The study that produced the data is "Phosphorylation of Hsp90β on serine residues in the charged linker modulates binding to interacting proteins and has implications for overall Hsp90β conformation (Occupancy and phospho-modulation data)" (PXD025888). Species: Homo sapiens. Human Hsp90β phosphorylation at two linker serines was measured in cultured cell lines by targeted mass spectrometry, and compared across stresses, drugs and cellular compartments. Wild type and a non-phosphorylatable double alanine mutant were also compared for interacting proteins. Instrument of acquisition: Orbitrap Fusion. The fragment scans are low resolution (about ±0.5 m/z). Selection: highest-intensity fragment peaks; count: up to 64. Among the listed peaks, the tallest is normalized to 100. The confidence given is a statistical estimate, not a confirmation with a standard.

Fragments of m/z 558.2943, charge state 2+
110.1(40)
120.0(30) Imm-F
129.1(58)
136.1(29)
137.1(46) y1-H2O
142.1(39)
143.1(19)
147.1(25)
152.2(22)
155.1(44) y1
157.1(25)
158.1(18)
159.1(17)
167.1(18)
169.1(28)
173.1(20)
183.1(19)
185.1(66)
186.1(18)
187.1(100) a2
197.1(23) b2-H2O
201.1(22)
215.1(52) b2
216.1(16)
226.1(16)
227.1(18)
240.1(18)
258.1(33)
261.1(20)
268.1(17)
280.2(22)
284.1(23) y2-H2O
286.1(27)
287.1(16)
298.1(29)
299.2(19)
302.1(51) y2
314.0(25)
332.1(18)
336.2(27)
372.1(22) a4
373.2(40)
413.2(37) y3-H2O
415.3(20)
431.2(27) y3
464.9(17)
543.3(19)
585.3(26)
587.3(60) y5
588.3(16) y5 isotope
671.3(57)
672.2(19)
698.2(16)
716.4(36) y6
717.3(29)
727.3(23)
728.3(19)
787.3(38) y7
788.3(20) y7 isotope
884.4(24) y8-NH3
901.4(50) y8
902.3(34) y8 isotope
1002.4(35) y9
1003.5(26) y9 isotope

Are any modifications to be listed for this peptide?
Yes, report a heavy SILAC label on K10.

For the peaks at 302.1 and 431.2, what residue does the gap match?
Taking the difference yields 129.1, in agreement with glutamate (E), residue mass 129.0.

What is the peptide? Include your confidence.
LTNAEGVEFK(+8)
Est. probability: 99%

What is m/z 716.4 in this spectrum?
You are looking at y6 at m/z 716.4, which corresponds to the last 6 residues (EGVEFK), charge 1+.

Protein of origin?
Signal recognition particle subunit SRP72 (SRP72, O76094), residues 288 to 297.

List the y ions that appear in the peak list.
y1, y2, y3, y5, y6, y7, y8 and y9.

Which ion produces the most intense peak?
Peak at m/z 187.1, assigned a2: the first 2 residues (LT), charge 1+, minus CO.